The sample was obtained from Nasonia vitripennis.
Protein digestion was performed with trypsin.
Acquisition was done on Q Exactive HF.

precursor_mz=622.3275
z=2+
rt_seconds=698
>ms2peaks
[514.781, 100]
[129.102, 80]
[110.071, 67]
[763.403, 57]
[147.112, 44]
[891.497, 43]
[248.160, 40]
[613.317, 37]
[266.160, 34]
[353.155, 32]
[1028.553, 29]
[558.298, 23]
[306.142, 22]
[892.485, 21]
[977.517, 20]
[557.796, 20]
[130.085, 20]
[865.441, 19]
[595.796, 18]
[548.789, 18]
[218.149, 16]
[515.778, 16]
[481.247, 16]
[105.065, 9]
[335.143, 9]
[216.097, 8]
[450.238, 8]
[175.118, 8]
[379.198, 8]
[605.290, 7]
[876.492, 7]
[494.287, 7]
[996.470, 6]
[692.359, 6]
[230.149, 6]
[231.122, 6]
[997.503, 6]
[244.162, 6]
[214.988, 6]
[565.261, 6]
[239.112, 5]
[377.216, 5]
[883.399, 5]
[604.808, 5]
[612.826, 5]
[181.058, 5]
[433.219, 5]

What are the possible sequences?
SQHKAEIAMTK
P(correct): 0.99

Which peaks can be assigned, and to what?
imm. H = 110.071; y1-H2O = 129.102; y1-NH3 = 130.085; y1 = 147.112; b2 = 216.097; y2-H2O = 230.149; y2 = 248.160; int(HK) = 266.160; b3-H2O = 335.143; b3 = 353.155; y3 = 379.198; y4-NH3 = 433.219; y4 = 450.238; b4 = 481.247; y9++ = 514.781; prec-H2O++ = 613.317; y6 = 692.359; y7 = 763.403; b8 = 865.441; y8 = 891.497; y9 = 1028.553

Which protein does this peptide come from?
Uncharacterized protein (100123392, A0A7M7G7D5), residues 184 to 194.